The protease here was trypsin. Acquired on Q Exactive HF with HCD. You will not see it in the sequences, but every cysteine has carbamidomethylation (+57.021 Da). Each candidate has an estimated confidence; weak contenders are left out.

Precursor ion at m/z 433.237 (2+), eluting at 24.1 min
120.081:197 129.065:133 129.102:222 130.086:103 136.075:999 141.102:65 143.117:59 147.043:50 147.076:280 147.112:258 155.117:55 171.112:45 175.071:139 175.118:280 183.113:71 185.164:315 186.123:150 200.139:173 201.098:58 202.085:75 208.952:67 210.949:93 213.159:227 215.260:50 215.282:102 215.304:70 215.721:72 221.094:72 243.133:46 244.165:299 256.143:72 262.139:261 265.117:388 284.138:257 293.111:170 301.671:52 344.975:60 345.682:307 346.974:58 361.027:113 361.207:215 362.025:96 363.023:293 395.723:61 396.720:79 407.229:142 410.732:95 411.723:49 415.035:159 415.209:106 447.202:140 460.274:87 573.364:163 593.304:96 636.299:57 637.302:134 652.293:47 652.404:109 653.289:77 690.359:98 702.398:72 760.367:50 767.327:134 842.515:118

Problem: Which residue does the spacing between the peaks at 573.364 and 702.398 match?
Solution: The gap comes to 129.034. The residue that fits is glutamate (E), residue mass 129.043.

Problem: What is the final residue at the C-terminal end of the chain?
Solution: Lysine, i.e. K.

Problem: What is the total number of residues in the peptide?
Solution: It has 7 residues.

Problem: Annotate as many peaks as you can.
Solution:
129.102: y1-H2O
130.086: y1-NH3
136.075: immonium Y
147.112: y1
262.139: y2
265.117: a2
293.111: b2
361.207: y3
460.274: y4
573.364: y5
702.398: y6

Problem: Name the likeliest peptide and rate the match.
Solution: {"YELVVDK": 0.99}

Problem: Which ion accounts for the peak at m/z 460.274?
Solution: The peak at m/z 460.274 is the ion y4, which here means the last 4 residues (VVDK), charge 1+.

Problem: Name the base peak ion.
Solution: The annotation at m/z 136.075 is immonium Y, which stands for the immonium ion of tyrosine.

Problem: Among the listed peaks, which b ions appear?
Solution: b2.

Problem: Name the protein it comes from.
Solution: Laminin subunit alpha-4 (Lama4, P97927), residues 1319 to 1325.